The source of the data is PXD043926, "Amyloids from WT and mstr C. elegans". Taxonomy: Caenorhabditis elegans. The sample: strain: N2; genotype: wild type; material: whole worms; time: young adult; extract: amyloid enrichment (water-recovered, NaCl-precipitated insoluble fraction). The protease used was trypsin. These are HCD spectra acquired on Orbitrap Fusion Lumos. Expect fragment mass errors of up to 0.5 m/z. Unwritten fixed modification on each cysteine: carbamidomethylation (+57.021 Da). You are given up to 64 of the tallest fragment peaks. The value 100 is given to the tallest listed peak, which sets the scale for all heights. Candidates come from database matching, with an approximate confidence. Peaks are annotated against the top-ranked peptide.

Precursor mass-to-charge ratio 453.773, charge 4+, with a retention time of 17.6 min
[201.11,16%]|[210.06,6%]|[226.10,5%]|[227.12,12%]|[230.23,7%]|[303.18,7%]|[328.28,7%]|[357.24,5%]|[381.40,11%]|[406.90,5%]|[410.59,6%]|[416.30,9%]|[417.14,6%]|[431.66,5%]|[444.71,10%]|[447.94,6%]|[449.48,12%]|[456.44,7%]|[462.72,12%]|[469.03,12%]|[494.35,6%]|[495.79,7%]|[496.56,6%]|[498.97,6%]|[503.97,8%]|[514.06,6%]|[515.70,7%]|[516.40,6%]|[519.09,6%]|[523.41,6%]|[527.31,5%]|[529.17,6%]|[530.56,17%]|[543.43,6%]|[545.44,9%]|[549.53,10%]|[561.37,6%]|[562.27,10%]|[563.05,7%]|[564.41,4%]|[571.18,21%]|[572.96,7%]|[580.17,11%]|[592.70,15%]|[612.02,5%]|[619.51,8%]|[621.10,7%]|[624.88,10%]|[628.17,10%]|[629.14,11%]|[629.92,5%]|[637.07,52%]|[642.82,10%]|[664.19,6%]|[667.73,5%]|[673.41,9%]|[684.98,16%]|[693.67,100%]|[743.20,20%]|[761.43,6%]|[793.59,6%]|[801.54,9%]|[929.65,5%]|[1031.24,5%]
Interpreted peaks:
y2 +RK	303.18
y3 +L	416.30
y4 +E	545.44
y5 +Q	673.41
y6 +K	801.54
y7 +Q	929.65
y9²⁺ +QT	580.17
y10²⁺ +N	637.07
y11²⁺ +I	693.67
y11³⁺	462.72
y12²⁺ +V	743.20
y13²⁺ +T	793.59
b2 +LL	227.12
b3 +T	328.28
y4-H2O	527.31
prec-H2O⁴⁺	449.48
Candidate: LLTVINQTQKQELRK (prob. 99%)
Modifications: none; Chemical formula: C79H142N24O24; Calculated mass: 1811.0629 Da; Share of listed intensity explained: 43%; Bonds covered: 11 of 14; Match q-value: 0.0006; From protein: Large ribosomal subunit protein uL29 (rpl-35, P34662); Protein positions: 57-71; Order taken from the database: Q7-T8, R14-K15